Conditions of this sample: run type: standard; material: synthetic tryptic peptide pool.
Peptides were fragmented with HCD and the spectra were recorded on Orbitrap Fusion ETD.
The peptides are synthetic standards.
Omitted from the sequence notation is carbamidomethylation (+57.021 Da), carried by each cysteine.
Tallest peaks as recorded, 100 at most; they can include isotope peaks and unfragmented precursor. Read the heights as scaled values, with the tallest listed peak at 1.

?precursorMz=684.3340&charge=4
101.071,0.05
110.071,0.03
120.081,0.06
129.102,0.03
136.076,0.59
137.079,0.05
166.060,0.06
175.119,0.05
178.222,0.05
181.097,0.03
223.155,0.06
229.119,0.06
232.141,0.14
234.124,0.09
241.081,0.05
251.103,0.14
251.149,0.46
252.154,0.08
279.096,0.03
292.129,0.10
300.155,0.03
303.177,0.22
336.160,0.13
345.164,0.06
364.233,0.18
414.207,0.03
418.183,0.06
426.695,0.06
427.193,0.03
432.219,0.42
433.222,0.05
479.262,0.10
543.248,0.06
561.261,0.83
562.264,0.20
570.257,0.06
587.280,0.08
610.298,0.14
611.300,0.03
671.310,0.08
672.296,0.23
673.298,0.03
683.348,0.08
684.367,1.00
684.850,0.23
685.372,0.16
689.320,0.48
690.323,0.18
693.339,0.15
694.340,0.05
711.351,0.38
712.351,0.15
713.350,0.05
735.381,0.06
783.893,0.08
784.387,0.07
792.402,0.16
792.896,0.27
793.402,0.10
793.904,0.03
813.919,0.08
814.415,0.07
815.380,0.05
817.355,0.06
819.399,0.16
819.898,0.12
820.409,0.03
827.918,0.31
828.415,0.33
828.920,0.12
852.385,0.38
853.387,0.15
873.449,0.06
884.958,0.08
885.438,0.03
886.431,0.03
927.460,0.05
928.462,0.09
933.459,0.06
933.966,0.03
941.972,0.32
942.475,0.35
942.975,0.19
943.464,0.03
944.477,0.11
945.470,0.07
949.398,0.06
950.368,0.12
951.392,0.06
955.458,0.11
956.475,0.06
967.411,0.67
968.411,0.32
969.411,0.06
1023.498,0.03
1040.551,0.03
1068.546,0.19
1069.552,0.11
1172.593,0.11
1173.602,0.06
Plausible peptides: {"LHIDMTPFLKESGNALDYQEEAGR": "secure"}
Molecular formula: C119H184N32O40S
Calculated mass: 2733.3068 Da
Residues whose order the peaks leave open: L1-H2, P7-F8, K10-G13
Peaks accounted for:
561.261,y5
967.411,y8
136.076,Imm-Y
689.320,y6
251.149,b2
432.219,y4
852.385,y7
711.351,b6
942.475,b17++ iso1
828.415,b15++ iso1
968.411,y8 iso1
941.972,b17++
827.918,b15++
792.896,b14++ iso1
672.296,y6-NH3
303.177,y3
562.264,y5 iso1
942.975,b17++ iso2
1068.546,b9
690.323,y6 iso1
364.233,b3
819.399,b15-NH3++
792.402,b14++
853.387,y7 iso1
693.339,b6-H2O
712.351,b6 iso1
610.298,b5
251.103,internal DY-CO
232.141,y2
336.160,y6-H2O++
828.920,b15++ iso2
819.898,b15-NH3++ iso1
1069.552,b9 iso1
955.458,b8
479.262,b4
793.402,b14++ iso2
292.129,internal YQ
671.310,y6-H2O
683.348,a6
252.154,b2 iso1
783.893,b14-NH3++
784.387,b14-NH3++ iso1
969.411,y8 iso2
426.695,y7++
418.183,y7-NH3++
735.381,b13++
229.119,internal ID
949.398,y8-H2O
543.248,y5-H2O
345.164,y6++
223.155,a2
956.475,b8 iso1
933.459,b17-NH3++
120.081,Imm-F
175.119,y1
433.222,y4 iso1
713.350,b6 iso2
137.079,Imm-Y iso1
101.071,Imm-Q
694.340,b6-H2O iso1
611.300,b5 iso1
673.298,y6-NH3 iso1
933.966,b17-NH3++ iso1
279.096,internal DY
110.071,Imm-H
427.193,y7++ iso1
300.155,internal ALD
820.409,b15-NH3++ iso2
1023.498,b18++
1040.551,a9
414.207,y4-H2O
793.904,b14++ iso3
943.464,b17++ iso3